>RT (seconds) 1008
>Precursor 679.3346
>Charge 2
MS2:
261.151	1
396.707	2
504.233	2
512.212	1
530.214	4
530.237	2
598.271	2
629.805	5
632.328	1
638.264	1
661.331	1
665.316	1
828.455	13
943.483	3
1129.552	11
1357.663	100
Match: VEWDPVKNENK, 0.99
Formula: C60H92N16O20; Mass error: -9.4 ppm; Matched intensity: 94%; Backbone bonds with an ion: 7 of 10; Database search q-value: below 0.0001; Residues whose order the peaks leave open: P5-V6, N8-E9, N10-K11
What each peak is:
* 261.151 = y2
* 504.233 = y4
* 512.212 = b4-H2O
* 530.214 = b4
* 629.805 = y10++
* 632.328 = y5
* 828.455 = y7
* 943.483 = y8
* 1129.552 = y9
* 1357.663 = parent

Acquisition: Digestion protease: trypsin.